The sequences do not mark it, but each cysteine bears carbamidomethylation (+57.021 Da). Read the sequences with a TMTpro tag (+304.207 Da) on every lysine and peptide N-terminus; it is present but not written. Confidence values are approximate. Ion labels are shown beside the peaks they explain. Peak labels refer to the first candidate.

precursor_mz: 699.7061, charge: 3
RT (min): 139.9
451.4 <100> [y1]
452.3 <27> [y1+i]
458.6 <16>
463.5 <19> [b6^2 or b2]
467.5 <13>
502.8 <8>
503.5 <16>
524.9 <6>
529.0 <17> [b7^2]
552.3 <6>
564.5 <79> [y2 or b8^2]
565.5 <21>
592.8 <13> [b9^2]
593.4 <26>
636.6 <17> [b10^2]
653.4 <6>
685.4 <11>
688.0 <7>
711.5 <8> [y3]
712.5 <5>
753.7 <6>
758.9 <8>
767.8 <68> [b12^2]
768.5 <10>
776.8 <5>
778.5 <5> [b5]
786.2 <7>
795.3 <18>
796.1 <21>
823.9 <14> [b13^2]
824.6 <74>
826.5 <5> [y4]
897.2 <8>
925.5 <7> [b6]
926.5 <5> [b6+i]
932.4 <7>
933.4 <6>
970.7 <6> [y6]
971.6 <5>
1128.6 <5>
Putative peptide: ASMIAM[Oxidation]MAGSDFIK, 60% or ASM[Oxidation]IAMMAGSDFIK, 25% or ASMIAMM[Oxidation]AGSDFIK, 15%
Protein: Deoxyribose-phosphate aldolase (DERA, Q9Y315)
Position in protein: 205-218
Protein's organism: Homo sapiens

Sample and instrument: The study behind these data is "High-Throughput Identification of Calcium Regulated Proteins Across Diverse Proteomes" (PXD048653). Sample species: Homo sapiens. Recorded for this sample: strain: HEK293T; material: cell lysate, soluble fraction after heating; treatment: thermal gradient 42-62 °C (PISA); fraction: 3. Digestion: trypsin. Instrument: Orbitrap Eclipse; fragmentation: CID. Fragment tolerance: 0.5 m/z.